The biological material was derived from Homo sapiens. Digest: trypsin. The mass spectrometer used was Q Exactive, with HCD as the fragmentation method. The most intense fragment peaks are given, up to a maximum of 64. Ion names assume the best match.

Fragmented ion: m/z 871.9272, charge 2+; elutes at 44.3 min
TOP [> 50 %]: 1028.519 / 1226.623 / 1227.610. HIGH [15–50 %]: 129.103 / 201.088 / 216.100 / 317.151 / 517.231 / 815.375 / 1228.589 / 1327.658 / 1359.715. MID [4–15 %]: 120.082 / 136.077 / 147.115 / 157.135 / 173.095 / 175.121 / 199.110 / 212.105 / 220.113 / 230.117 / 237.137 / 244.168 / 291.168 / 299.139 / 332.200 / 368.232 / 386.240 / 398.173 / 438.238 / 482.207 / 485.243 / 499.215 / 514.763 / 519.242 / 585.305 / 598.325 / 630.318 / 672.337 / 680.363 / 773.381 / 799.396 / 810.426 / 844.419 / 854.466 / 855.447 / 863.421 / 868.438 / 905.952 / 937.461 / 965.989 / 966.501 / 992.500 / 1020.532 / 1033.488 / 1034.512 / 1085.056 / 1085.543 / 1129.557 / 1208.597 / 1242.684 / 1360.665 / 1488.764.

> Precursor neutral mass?
Mass (neutral) 1741.840 Da, computed as (m/z − 1.00728) × 2.

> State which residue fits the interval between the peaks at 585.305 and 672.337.
Delta = 87.032; match: serine (S) (residue mass 87.032).

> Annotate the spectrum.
{"y1+": 147.115, "y3+": 291.168, "y4+": 438.238, "y5+": 585.305, "y6+": 672.337, "y7+": 773.381, "y8+": 844.419, "y10+": 1028.519, "y10++": 514.763, "y11+": 1129.557, "y12+": 1226.623, "y13+": 1327.658, "b2+": 201.088, "b5+": 517.231, "y1-H2O+": 129.103, "y12-H2O+": 1208.597, "b4-H2O+": 398.173, "b5-H2O+": 499.215, "a2+": 173.095, "p-NH3++": 863.421, "TP internal": 199.110, "QT-H2O internal": 212.105, "SQ internal": 216.100, "QT internal": 230.117, "imm(F)": 120.082}

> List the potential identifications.
AESQTPTPSATSFFSGK
P(correct): 0.99

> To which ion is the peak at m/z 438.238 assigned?
The ion y4+ accounts for m/z 438.238: the last 4 residues (FSGK), charge 1+.